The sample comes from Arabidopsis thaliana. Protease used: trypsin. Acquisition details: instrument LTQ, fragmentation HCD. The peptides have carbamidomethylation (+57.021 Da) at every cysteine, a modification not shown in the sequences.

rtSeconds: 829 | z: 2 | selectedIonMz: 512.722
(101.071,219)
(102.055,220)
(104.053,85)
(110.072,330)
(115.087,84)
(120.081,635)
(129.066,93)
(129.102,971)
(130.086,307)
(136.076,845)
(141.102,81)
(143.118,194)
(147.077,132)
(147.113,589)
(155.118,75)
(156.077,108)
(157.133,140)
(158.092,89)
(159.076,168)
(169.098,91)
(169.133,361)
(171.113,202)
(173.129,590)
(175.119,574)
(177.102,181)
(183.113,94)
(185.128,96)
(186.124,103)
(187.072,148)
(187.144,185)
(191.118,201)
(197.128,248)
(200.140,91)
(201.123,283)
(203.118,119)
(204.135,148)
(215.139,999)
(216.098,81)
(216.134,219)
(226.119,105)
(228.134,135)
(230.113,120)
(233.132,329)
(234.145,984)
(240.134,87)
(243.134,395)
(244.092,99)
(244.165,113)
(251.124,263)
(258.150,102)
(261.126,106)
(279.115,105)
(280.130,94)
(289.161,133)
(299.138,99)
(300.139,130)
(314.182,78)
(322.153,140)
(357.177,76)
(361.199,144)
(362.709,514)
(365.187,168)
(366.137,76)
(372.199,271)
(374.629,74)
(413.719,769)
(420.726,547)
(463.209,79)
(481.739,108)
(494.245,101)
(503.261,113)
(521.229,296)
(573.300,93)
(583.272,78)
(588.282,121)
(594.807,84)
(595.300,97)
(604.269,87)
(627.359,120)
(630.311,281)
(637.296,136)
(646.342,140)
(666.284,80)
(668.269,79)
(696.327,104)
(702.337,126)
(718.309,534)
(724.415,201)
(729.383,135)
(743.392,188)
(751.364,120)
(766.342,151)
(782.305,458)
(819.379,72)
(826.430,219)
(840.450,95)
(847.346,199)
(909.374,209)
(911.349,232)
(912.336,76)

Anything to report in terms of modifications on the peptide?
Yes, the peptide carries oxidation on M4.

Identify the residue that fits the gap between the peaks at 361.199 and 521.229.
Delta = 160.030; match: cysteine (C) with carbamidomethylation (residue mass 160.031).

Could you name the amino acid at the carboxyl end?
That is arginine (R).

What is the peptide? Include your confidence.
{"LENM(ox)CWR": "99%"}

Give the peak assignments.
m/z 102.055: imm(E)
m/z 104.053: imm(M)
m/z 158.092: y1-NH3
m/z 175.119: y1
m/z 215.139: a2
m/z 243.134: b2
m/z 357.177: b3
m/z 361.199: y2
m/z 521.229: y3
m/z 604.269: y4-CH4SO
m/z 668.269: y4
m/z 718.309: y5-CH4SO
m/z 782.305: y5
m/z 847.346: y6-CH4SO
m/z 911.349: y6

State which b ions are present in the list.
b2 and b3.

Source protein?
Sucrose-phosphate synthase 1 (SPS1, Q94BT0), residues 77 to 83; number of other genes with the same peptide: 2.

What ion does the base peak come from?
m/z 215.139 is labelled a2, which refers to the first 2 residues (LE), charge 1+, minus CO.